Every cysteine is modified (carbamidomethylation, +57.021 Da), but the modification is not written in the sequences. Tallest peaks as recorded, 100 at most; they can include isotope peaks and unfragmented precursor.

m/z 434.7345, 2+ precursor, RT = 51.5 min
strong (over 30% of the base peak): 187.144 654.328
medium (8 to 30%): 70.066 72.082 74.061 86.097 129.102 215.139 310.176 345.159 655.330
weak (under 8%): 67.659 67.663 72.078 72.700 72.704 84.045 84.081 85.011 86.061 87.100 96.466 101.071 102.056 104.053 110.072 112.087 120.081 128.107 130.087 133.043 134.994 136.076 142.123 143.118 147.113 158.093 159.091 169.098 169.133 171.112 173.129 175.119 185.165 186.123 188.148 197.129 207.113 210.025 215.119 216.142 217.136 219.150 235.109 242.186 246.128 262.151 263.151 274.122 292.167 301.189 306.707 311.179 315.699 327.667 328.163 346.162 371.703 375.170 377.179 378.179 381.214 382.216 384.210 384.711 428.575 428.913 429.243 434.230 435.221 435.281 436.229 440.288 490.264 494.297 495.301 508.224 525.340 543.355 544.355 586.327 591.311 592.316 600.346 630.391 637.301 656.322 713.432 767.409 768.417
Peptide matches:
1. TICLAYK (confidence 99%)
Mods: only the fixed ones; Monoisotopic mass: 867.4524 Da; Precursor mass error: +2.3 ppm; Matched intensity: 71%; Backbone bonds with an ion: 6 of 6; Observed mass: 867.454 Da
Peak identities:
m/z 74.061: a1
m/z 84.081: imm. K-NH3
m/z 86.097: imm. L/I
m/z 87.100: imm. L/I isotope
m/z 129.102: y1-H2O
m/z 130.087: y1-NH3
m/z 133.043: imm. C(cam)
m/z 136.076: imm. Y
m/z 147.113: y1
m/z 187.144: a2
m/z 188.148: a2 isotope
m/z 197.129: b2-H2O
m/z 207.113: AY-CO internal
m/z 215.139: b2
m/z 216.142: b2 isotope
m/z 235.109: AY internal
m/z 246.128: IC-CO internal
m/z 274.122: IC internal
m/z 292.167: y2-H2O
m/z 310.176: y2
m/z 311.179: y2 isotope
m/z 327.667: y5 2+
m/z 345.159: CLA internal
m/z 346.162: CLA internal isotope
m/z 375.170: b3
m/z 381.214: y3
m/z 382.216: y3 isotope
m/z 384.210: y6 2+
m/z 384.711: y6 2+ isotope
m/z 494.297: y4
m/z 495.301: y4 isotope
m/z 508.224: CLAY internal
m/z 637.301: y5-NH3
m/z 654.328: y5
m/z 655.330: y5 isotope
m/z 767.409: y6
m/z 768.417: y6 isotope

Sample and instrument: Species listed for the study: Caenorhabditis briggsae and Pristionchus pacificus. Conditions of this sample: material: whole animals (gravid adults); genotype: wild type; treatment: IgG control (rabbit IgG); time: adult; extract: immunoprecipitation. Peptides were produced with trypsin as the protease. MS2 spectra: HCD, acquired on Q Exactive Plus.